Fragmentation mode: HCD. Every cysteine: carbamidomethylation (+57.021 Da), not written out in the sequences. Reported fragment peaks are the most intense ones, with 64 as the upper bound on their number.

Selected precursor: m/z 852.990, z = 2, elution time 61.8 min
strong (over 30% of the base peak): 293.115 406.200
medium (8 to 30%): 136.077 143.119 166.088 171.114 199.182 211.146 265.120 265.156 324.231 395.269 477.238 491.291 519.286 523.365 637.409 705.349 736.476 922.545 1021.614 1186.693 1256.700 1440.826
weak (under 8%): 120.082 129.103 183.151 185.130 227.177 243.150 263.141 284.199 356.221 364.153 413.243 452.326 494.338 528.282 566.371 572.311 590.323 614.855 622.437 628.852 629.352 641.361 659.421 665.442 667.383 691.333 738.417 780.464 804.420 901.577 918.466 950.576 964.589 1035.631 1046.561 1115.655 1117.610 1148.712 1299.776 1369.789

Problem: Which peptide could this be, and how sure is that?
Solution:
#1 YELIADVNKPIIAVF 0.99

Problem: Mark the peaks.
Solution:
120.08 F immonium
136.08 Y immonium
143.12 int(AV-CO)
166.09 y1
171.11 int(AV)
183.15 int(PI-CO)
185.13 int(IA)
199.18 int(LI-CO)
211.15 int(PI)
227.18 int(LI)
243.15 int(NK)
265.12 a2
265.16 y2
284.20 int(IAV)
293.12 b2
324.23 int(PII)
356.22 int(ELI)
395.27 int(PIIA)
406.20 b3
413.24 int(LIAD)
452.33 int(KPII)
491.29 a4
494.34 int(PIIAV)
519.29 b4
572.31 b10²⁺
590.32 b5
628.85 b11²⁺
629.35 b11²⁺ isotope
659.42 y6
705.35 b6
804.42 b7
918.47 b8
1046.56 b9
1115.66 y10
1186.69 y11
1256.70 b11
1299.78 y12
1369.79 b12
1440.83 b13

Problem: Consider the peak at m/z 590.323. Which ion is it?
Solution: The ion at m/z 590.323 is b5, corresponding to the first 5 residues (YELIA), charge 1+.

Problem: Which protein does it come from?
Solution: Dedicator of cytokinesis protein 10 (DOCK10, Q96BY6), residues 1826 to 1840.

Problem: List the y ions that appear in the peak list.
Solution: y1, y2, y6, y10, y11 and y12.